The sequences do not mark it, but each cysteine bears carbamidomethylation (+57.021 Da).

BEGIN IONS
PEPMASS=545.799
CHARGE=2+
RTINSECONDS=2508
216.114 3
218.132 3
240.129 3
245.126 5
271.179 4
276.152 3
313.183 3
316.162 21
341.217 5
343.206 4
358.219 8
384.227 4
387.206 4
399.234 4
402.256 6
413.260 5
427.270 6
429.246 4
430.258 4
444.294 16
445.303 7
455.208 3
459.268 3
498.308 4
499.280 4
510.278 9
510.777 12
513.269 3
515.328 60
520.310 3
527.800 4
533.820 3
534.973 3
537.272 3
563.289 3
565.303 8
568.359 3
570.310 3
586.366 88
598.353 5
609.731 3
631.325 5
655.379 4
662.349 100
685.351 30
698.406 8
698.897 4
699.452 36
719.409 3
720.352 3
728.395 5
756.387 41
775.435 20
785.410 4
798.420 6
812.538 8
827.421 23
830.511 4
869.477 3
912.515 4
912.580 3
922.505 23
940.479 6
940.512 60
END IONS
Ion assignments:
- 276.152: y2
- 565.303: y5
- 662.349: y6
- 775.435: y7
- 922.505: y8
- 510.278: y9++
- 316.162: b3
- 429.246: b4
Best match: APFIPFAAEK
Confidence: 99%
PTMs: none
Elemental formula: C54H79N11O13
Cleavages seen: 6 of 9
Protein: Methionine--tRNA ligase (metG, B8H5U4)
Protein positions: 503-512
Organism: Caulobacter vibrioides

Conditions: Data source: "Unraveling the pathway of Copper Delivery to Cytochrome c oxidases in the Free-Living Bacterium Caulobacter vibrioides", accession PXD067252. Organism of origin: Caulobacter vibrioides NA1000. The sample: strain: NA1000; material: whole cells. Digest: trypsin. Which instrument? timsTOF Pro.